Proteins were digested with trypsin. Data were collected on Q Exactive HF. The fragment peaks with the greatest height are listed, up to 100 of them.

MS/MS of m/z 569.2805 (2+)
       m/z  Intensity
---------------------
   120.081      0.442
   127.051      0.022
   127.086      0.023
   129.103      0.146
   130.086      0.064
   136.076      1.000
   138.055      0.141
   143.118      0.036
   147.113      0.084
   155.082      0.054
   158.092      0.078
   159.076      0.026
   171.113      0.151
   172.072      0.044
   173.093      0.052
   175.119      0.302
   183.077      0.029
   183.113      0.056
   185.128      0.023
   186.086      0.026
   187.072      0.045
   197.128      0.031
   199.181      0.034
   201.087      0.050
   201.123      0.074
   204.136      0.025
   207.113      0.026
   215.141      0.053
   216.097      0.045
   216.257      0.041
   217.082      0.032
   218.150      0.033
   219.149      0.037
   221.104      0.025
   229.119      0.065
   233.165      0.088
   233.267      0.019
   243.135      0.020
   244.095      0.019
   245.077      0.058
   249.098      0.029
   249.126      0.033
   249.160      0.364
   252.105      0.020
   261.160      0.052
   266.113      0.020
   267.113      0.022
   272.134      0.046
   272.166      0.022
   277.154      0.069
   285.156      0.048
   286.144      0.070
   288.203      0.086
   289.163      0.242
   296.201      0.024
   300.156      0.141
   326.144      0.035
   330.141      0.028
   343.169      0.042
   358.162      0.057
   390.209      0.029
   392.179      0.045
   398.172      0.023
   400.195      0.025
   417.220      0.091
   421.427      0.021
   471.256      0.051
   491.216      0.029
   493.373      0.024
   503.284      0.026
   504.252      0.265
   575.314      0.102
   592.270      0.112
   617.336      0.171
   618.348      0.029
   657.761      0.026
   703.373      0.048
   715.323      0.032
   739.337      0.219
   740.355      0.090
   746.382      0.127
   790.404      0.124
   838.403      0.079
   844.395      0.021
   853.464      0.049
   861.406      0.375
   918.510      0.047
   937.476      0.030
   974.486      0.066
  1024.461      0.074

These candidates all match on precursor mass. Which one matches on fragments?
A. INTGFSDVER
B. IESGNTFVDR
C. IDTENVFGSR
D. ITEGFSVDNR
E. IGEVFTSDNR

E, IGEVFTSDNR. Matched b and y ions stand at 2 for A, 3 for B, 3 for C, 4 for D and 9 for E.

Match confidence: 0.98
Assignments:
  175.119 y(1)+
  289.163 y(2)+
  491.216 y(4)+
  592.270 y(5)+
  739.337 y(6)+
  838.403 y(7)+
  1024.461 y(9)+
  171.113 b(2)+
  300.156 b(3)+
  158.092 y(1)-NH3+
  272.134 y(2)-NH3+
  143.118 a(2)+
  272.166 a(3)+
  120.081 F immonium
Likely also present: YLDELSGGQR/2 at m/z 569.28, with b(2)+ 277.154, b(3)+ 392.179, y(4)+ 417.220, y(5)+ 504.252, y(6)+ 617.336, y(7)+ 746.382, y(8)+ 861.406, y(9)+ 974.486